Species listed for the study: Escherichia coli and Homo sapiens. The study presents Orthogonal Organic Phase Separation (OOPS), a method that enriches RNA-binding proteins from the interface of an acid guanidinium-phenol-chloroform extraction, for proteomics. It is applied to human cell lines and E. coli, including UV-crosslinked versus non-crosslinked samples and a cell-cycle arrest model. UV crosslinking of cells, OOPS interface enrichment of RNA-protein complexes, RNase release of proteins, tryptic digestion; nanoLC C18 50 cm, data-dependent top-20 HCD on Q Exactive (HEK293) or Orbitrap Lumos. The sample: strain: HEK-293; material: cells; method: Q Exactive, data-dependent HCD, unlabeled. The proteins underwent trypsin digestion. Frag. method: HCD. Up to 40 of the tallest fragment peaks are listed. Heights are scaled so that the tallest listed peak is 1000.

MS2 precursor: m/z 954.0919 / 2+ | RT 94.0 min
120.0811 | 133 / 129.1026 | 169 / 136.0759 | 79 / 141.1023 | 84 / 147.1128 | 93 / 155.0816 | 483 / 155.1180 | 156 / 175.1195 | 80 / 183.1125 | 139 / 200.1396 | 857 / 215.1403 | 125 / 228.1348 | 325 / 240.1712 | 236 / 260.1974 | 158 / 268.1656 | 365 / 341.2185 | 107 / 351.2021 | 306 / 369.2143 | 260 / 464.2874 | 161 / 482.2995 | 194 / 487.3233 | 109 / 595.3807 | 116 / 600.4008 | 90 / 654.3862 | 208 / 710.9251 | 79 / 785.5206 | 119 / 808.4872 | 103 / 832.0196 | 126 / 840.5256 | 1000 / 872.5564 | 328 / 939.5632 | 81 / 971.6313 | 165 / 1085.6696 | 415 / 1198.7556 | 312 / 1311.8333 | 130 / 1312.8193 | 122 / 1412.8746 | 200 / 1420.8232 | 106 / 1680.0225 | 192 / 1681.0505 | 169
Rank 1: NIPGITLLNVSK(+57.02)LNILK
Reliability: 0.90
Competing matches: nothing close
Mods: carbamidomethylation on K12
Chemical formula: C87H155N23O24
Monoisotopic mass: 1906.1615 Da
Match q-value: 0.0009
From protein: Large ribosomal subunit protein uL4 (RPL4, P36578)
Residues: 223-239
Species: Homo sapiens
Neutral mass: 1906.169 Da
Stretches of unproven order: N1-I2, P3-I5, N14-I15
Peak labels:
| m/z | ion |
|---|---|
| 147.1128 | y(1)+ |
| 260.1974 | y(2)+ |
| 487.3233 | y(4)+ |
| 600.4008 | y(5)+ |
| 785.5206 | y(6)+ |
| 872.5564 | y(7)+ |
| 971.6313 | y(8)+ |
| 1085.6696 | y(9)+ |
| 1198.7556 | y(10)+ |
| 1311.8333 | y(11)+ |
| 1412.8746 | y(12)+ |
| 1680.0225 | y(15)+ |
| 840.5256 | y(15)++ |
| 228.1348 | b(2)+ |
| 654.3862 | b(12)++ |
| 710.9251 | b(13)++ |
| 129.1026 | y(1)-H2O+ |
| 832.0196 | y(15)-NH3++ |
| 200.1396 | a(2)+ |
| 155.0816 | internal PG |
| 215.1403 | internal IT |
| 268.1656 | internal IPG |
| 341.2185 | internal LLN |
| 369.2143 | internal PGIT |
| 482.2995 | internal PGITL |
| 595.3807 | internal PGITLL |